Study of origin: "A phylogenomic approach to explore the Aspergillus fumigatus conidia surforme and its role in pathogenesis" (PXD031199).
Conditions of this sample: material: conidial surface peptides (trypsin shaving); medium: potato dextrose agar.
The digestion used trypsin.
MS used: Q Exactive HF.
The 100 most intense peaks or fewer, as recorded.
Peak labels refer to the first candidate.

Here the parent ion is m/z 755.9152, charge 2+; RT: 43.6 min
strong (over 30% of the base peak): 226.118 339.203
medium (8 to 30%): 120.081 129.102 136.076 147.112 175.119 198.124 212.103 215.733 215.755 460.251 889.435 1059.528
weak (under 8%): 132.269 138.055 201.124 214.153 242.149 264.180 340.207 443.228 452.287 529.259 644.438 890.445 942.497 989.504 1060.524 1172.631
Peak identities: 147.112 (y1); 460.251 (y4); 889.435 (y8); 1172.631 (y11); 226.118 (b2); 339.203 (b3); 452.287 (b4); 129.102 (y1-H2O); 201.124 (y2-NH3); 443.228 (y4-NH3); 198.124 (a2); 214.153 (internal QL-CO); 242.149 (internal QL); 340.207 (b3 iso1); 890.445 (y8 iso1)
Interpretation: PQLIAVTDNVNQAK
Conf.: very likely
Mods: none
Chemical formula: C65H111N19O22
Calculated monoisotopic mass: 1509.8151 Da
Share of listed intensity explained: 68%
From protein: GmrSD restriction endonucleases C-terminal domain-containing protein (AFUA_5G01420, Q4WE15)
Protein positions: 143-156
Peptide ends: one end was not made by the enzyme